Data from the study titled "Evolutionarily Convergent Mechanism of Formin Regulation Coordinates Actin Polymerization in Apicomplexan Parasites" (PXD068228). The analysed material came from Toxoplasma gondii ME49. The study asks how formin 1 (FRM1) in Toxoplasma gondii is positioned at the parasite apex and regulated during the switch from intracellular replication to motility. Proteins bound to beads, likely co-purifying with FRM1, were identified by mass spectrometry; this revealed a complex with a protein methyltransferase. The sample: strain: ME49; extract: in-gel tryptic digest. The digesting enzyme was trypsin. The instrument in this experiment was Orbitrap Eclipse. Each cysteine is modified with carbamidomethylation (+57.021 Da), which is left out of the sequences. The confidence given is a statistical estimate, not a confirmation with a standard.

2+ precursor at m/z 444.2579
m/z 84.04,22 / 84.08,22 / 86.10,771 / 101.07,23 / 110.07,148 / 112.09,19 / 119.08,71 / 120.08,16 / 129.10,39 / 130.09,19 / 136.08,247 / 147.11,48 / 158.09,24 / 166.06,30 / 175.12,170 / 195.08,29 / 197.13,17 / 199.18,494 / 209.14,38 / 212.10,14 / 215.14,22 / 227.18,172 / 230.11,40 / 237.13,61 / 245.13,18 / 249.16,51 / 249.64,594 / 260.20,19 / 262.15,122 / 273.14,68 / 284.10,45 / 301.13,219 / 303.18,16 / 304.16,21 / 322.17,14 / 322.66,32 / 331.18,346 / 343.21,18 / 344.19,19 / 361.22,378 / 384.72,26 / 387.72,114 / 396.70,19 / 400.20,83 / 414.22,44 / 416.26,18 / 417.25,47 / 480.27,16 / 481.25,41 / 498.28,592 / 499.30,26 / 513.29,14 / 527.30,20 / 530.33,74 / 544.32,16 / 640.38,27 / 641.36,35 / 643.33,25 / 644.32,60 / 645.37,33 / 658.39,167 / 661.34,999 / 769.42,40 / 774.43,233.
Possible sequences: {"LLYHVSR": 0.99}
Monoisotopic mass: 886.5025 Da; Backbone bonds with an ion: 6 of 6; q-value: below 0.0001; Protein match: Uncharacterized protein (TGME49_309600, A0A125YR84); Residues: 301-307; Species: Toxoplasma gondii; Order taken from the database: none
What each peak is:
y1 175.12
y2 262.15
y3 361.22
y4 498.28
y4^2+ 249.64
y5 661.34
y5^2+ 331.18
y6 774.43
y6^2+ 387.72
b2 227.18
b4 527.30
y1-NH3 158.09
y2-NH3 245.13
y3-H2O 343.21
y3-NH3 344.19
y4-H2O 480.27
y4-NH3 481.25
y5-H2O 643.33
y5-NH3 644.32
y5-H2O^2+ 322.17
y5-NH3^2+ 322.66
a2 199.18
a4 499.30
internal HV-CO 209.14
internal HV 237.13
internal YH-CO 273.14
internal YH 301.13
internal YHV 400.20
internal LYH 414.22
internal LYHV 513.29
imm(L/I) 86.10
imm(H) 110.07
imm(R-NH3) 112.09
imm(Y) 136.08